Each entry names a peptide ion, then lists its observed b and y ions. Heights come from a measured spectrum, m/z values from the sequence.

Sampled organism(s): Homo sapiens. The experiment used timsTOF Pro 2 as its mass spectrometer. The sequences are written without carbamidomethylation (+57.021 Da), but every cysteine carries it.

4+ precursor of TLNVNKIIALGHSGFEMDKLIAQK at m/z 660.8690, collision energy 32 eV
| 1035.046 | 100 | <b19++>
| 637.883 | 92 | <b12++>
| 275.171 | 90 | <y2>
| 700.472 | 89 | <y6>
| 346.208 | 76 | <y3>
| 681.399 | 74 | <b13++>
| 683.855 | 71 | <y12++>
| 473.773 | 70 | <y8++>
| 783.472 | 66 | <b7>
| 329.182 | 64 | <b3>
| 428.250 | 64 | <b4>
| 837.438 | 61 | <y15++>
| 986.040 | 61 | <y18++>
| 640.339 | 60 | <y11++>
| 815.499 | 59 | <y7>
| 913.485 | 59 | <b17++>
| 970.999 | 49 | <b18++>
| 670.388 | 48 | <b6>
| 542.293 | 45 | <b5>
| 538.294 | 44 | <y9++>
| 780.896 | 39 | <y14++>
| 572.377 | 34 | <y5>
| 847.965 | 32 | <b16++>
| 335.698 | 29 | <b6++>
| 1075.582 | 29 | <y9>
| 1107.109 | 27 | <y20++>
| 929.498 | 26 | <y17++>
| 569.353 | 15 | <b11++>
| 1366.703 | 15 | <y12>
| 1274.758 | 14 | <b12>
| 459.293 | 12 | <y4>

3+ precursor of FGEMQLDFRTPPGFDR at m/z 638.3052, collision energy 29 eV
| 546.783 | 100 | <y9++>
| 660.838 | 83 | <y11++>
| 790.388 | 80 | <y13++>
| 854.909 | 80 | <y14++>
| 334.140 | 72 | <b3>
| 883.420 | 70 | <y15++>
| 604.296 | 58 | <y10++>
| 724.868 | 39 | <y12++>
| 821.350 | 39 | <b7>
| 688.341 | 36 | <y6>
| 1092.558 | 17 | <y9>
| 473.249 | 16 | <y8++>
| 789.389 | 14 | <y7>

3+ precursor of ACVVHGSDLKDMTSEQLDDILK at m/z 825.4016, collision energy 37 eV
| 373.281 | 100 | <y3>
| 826.351 | 96 | <b8>
| 707.826 | 47 | <b13++>
| 954.467 | 47 | <y17++>
| 1067.530 | 44 | <b10>
| 1122.065 | 44 | <y20++>
| 925.956 | 40 | <y16++>
| 567.271 | 38 | <b5>
| 581.304 | 38 | <y10++>
| 844.477 | 38 | <y7>
| 1051.462 | 38 | <b19++>
| 624.292 | 35 | <b6>
| 824.927 | 35 | <y14++>
| 488.308 | 33 | <y4>
| 603.335 | 32 | <y5>
| 591.782 | 31 | <b11++>
| 939.435 | 30 | <b9>
| 1292.640 | 26 | <y11>
| 331.143 | 26 | <b3>
| 815.864 | 24 | <b15++>
| 716.419 | 23 | <y6>
| 993.948 | 18 | <b18++>
| 1407.667 | 18 | <y12>
| 879.893 | 18 | <b16++>
| 1161.600 | 16 | <y10>
| 973.520 | 16 | <y8>
| 430.212 | 12 | <b4>
| 1022.996 | 11 | <y18++>
| 657.302 | 9 | <b12++>
| 768.385 | 9 | <y13++>
| 1072.531 | 8 | <y19++>
| 1182.557 | 8 | <b11>
| 260.197 | 7 | <y2>
| 1060.552 | 7 | <y9>
| 1108.004 | 7 | <b20++>

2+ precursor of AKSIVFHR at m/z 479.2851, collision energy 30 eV
| 758.431 | 100 | <y6>
| 558.315 | 93 | <y4>
| 646.392 | 28 | <b6>
| 671.399 | 27 | <y5>
| 886.526 | 14 | <y7>
| 312.178 | 14 | <y2>
| 459.246 | 10 | <y3>

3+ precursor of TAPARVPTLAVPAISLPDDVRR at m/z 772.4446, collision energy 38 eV
| 379.201 | 100 | <y6++>
| 957.511 | 63 | <y8>
| 619.846 | 53 | <y11++>
| 489.790 | 46 | <b10++>
| 497.283 | 45 | <b5>
| 535.801 | 40 | <y9++>
| 1238.685 | 35 | <y11>
| 331.220 | 25 | <y2>
| 1072.121 | 25 | <y20++>
| 978.573 | 25 | <b10>
| 1077.641 | 25 | <b11>
| 1071.108 | 23 | <b21++>
| 757.395 | 22 | <y6>
| 539.324 | 11 | <b11++>
| 430.288 | 10 | <y3>
| 545.315 | 10 | <y4>
| 1141.632 | 10 | <y10>

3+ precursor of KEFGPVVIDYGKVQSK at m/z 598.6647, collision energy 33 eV
| 924.479 | 100 | <y8>
| 658.356 | 74 | <b6>
| 405.229 | 63 | <y7++>
| 258.145 | 61 | <b2>
| 757.424 | 61 | <b7>
| 462.235 | 59 | <b4>
| 646.388 | 59 | <y6>
| 809.452 | 54 | <y7>
| 461.272 | 48 | <y4>
| 1136.631 | 38 | <y10>
| 695.390 | 36 | <y13++>
| 716.895 | 35 | <b13++>
| 493.271 | 30 | <b9++>
| 462.743 | 22 | <y8++>
| 589.367 | 22 | <y5>
| 405.213 | 21 | <b3>
| 1148.599 | 12 | <b10>
| 985.535 | 11 | <b9>
| 234.145 | 10 | <y2>
| 1037.563 | 10 | <y9>
| 559.287 | 10 | <b5>

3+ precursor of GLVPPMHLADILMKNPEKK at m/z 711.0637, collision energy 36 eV
| 931.505 | 100 | <y16++>
| 768.932 | 71 | <y13++>
| 270.181 | 65 | <b3>
| 981.039 | 62 | <y17++>
| 494.286 | 50 | <y8++>
| 743.441 | 33 | <y6>
| 987.566 | 31 | <y8>
| 550.828 | 29 | <y9++>
| 1399.798 | 28 | <y12>
| 882.979 | 27 | <y15++>
| 501.303 | 14 | <y4>
| 615.346 | 14 | <y5>
| 1215.677 | 13 | <y10>

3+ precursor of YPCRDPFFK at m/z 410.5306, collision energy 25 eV
| 969.461 | 100 | <y7>
| 485.234 | 92 | <y7++>
| 395.171 | 83 | <b6++>
| 533.761 | 83 | <y8++>
| 692.282 | 77 | <b5>
| 441.250 | 65 | <y3>
| 538.302 | 39 | <y4>
| 653.329 | 39 | <y5>
| 809.430 | 38 | <y6>
| 294.181 | 30 | <y2>

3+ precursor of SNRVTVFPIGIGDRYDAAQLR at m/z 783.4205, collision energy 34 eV
| 967.000 | 100 | <b18++>
| 1014.573 | 89 | <b9>
| 288.203 | 85 | <y2>
| 996.039 | 81 | <y18++>
| 657.368 | 72 | <b6>
| 1087.571 | 69 | <b20++>
| 457.252 | 67 | <b4>
| 496.767 | 63 | <y8++>
| 536.301 | 43 | <b10++>
| 1031.029 | 43 | <b19++>
| 895.963 | 39 | <b16++>
| 358.183 | 22 | <b3>
| 558.336 | 22 | <y5>
| 487.299 | 20 | <y4>
| 772.913 | 20 | <y14++>

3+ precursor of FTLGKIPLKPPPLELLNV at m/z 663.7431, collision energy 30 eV
| 547.324 | 100 | <b5>
| 249.123 | 96 | <b2>
| 345.213 | 73 | <y3>
| 1645.009 | 65 | <b15>
| 879.550 | 42 | <b16++>
| 823.008 | 40 | <b15++>
| 871.053 | 22 | <y16++>
| 362.207 | 20 | <b3>
| 936.571 | 20 | <b17++>
| 660.408 | 18 | <b6>
| 766.466 | 18 | <b14++>